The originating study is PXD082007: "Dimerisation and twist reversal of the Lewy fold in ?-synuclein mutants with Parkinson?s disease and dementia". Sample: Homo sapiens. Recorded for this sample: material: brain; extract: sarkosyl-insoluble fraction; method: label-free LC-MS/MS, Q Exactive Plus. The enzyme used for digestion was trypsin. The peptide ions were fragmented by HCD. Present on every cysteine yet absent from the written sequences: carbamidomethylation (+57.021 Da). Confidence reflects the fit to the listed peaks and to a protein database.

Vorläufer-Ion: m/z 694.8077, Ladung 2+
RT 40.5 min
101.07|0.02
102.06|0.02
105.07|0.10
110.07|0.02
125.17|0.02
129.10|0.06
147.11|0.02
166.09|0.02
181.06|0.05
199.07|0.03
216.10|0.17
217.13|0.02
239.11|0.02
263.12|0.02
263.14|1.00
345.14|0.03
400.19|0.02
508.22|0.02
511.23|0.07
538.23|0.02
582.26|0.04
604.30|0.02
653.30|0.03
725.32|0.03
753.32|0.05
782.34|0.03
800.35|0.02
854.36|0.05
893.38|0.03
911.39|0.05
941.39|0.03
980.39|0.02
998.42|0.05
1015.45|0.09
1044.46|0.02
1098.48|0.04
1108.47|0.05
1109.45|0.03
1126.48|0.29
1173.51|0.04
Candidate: SQEEAAHTSGQPF
Assignment confidence: confident, 99%
Elemental formula: C58H85N17O23
Theoretical neutral mass: 1387.6004 Da
Matched intensity: 73%
Source protein: Sickle tail protein homolog (KIAA1217, Q5T5P2)
Taxon: Homo sapiens
Measured neutral mass: 1387.601 Da
Specificity: one end was not made by the enzyme
Order not shown by the fragments: S1-Q2, E4-H7
Annotation: y2 at 263.14; b11 at 1126.48; b2 at 216.10; b7 at 753.32; b11-H2O at 1108.47; b10 at 998.42; b8 at 854.36; y11 at 1173.51; a11 at 1098.48; a7 at 725.32; b2-NH3 at 199.07; b3 at 345.14; b11-NH3 at 1109.45; b9 at 941.39; immonium H at 110.07; y1 at 166.09; immonium E at 102.06; y10 at 1044.46; int. HT at 239.11; immonium Q at 101.07; b10-H2O at 980.39